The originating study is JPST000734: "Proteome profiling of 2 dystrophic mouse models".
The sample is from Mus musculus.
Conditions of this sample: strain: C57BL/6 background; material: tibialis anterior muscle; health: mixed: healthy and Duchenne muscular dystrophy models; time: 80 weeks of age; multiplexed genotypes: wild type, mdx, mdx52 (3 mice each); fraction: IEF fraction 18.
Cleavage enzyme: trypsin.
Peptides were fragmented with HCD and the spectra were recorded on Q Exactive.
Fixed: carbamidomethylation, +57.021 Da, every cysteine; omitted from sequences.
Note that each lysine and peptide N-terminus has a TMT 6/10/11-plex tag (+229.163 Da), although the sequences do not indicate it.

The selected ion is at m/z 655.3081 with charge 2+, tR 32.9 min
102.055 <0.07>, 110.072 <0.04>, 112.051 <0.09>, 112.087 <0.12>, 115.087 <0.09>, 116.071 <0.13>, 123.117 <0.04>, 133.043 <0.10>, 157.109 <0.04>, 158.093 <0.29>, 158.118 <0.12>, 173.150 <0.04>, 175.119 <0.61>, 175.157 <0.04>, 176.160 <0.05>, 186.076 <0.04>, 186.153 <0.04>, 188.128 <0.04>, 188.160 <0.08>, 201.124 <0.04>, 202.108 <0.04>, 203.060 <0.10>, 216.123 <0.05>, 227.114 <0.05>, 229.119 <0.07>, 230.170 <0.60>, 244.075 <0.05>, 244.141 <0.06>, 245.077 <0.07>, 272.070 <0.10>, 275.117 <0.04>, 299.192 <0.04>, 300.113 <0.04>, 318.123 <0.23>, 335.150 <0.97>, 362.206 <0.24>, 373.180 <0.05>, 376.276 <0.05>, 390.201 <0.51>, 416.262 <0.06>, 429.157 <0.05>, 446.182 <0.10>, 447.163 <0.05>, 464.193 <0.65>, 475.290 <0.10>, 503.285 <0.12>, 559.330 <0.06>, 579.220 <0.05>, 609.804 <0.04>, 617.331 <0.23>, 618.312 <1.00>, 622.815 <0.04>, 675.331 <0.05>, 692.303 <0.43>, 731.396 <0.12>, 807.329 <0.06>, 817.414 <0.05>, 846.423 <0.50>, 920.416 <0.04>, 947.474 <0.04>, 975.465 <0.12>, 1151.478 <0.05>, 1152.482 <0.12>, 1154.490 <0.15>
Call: CIDIDECR
Probability correct: 50%
Runners-up: CLDIDECR [50%]
Interpreted peaks (top candidate):
imm(E) 102.06
imm(R-NH3) 112.09
imm(C(cam)) 133.04
y(1)-H2O 157.11
y(1)-NH3 158.09
y(1) 175.12
ID-CO internal 201.12
ID internal 229.12
whole tag 230.17
DE internal 245.08
y(2)-NH3 318.12
y(2) 335.15
a(1) 362.21
b(1) 390.20
y(3)-H2O 446.18
y(3)-NH3 447.16
y(3) 464.19
a(2) 475.29
b(2) 503.29
y(4) 579.22
b(3) 618.31
y(5) 692.30
b(4) 731.40
y(6) 807.33
b(5) 846.42
y(7) 920.42
a(6) 947.47
b(6) 975.47